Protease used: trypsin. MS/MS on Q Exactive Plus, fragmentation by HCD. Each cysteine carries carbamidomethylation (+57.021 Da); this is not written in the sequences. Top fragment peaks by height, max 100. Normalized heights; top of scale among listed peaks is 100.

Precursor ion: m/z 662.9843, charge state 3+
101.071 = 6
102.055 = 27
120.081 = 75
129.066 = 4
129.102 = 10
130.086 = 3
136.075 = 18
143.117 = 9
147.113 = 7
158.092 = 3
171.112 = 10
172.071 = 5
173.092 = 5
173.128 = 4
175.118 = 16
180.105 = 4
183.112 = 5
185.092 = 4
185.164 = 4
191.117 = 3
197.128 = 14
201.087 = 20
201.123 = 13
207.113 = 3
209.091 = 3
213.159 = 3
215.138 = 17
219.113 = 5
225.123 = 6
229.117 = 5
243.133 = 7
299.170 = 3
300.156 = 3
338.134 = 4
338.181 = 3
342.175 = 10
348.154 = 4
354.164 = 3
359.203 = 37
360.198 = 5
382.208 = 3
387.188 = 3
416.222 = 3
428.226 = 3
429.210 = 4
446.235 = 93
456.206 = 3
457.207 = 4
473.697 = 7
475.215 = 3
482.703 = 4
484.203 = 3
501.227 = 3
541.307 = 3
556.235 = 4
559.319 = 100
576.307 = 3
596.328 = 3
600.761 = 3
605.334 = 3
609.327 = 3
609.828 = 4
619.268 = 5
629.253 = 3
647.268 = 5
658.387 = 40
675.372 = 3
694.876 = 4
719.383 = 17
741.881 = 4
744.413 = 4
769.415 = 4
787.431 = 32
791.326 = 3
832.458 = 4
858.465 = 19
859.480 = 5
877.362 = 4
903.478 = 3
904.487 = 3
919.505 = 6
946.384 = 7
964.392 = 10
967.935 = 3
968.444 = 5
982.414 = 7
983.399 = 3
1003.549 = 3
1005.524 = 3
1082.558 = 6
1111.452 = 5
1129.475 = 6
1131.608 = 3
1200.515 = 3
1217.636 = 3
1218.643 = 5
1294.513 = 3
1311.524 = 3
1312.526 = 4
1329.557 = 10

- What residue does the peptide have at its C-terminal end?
  Arginine (R).

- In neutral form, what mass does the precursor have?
  1985.931 Da, obtained as 3 × (m/z − 1.00728).

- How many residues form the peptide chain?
  Length: 19 residues.

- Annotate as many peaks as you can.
  175.118 y1 +R
359.203 y3 +PS
180.105 y3²⁺
446.235 y4 +S
559.319 y5 +L
658.387 y6 +V
787.431 y7 +E
858.465 y8 +A
171.112 b2 +LG
387.188 b4 +TD
501.227 b5 +N
982.414 b10
1129.475 b11 +F
1200.515 b12 +A
1329.557 b13 +E
158.092 y1-NH3
342.175 y3-NH3
428.226 y4-H2O
429.210 y4-NH3
541.307 y5-H2O
769.415 y7-H2O
484.203 b5-NH3
647.268 b6-NH3
791.326 b8-NH3
877.362 b9-H2O
964.392 b10-H2O
1312.526 b13-NH3
143.117 a2
173.092 AE-CO internal
173.128 LS-CO internal
183.112 LS-H2O internal
185.092 SP internal
185.164 VL-CO internal
191.117 FA-CO internal
201.087 AE internal
201.123 LS internal
213.159 VL internal
219.113 FA internal
229.117 EV internal
300.156 AEV internal
348.154 FAE internal
102.055 imm E
120.081 imm F
136.075 imm Y

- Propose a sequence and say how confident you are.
  LGTDNYGSSSFAEVLSPSR (confidence 0.99)

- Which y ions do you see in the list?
  y1, y3, y4, y5, y6, y7 and y8.

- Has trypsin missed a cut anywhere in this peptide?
  It has none.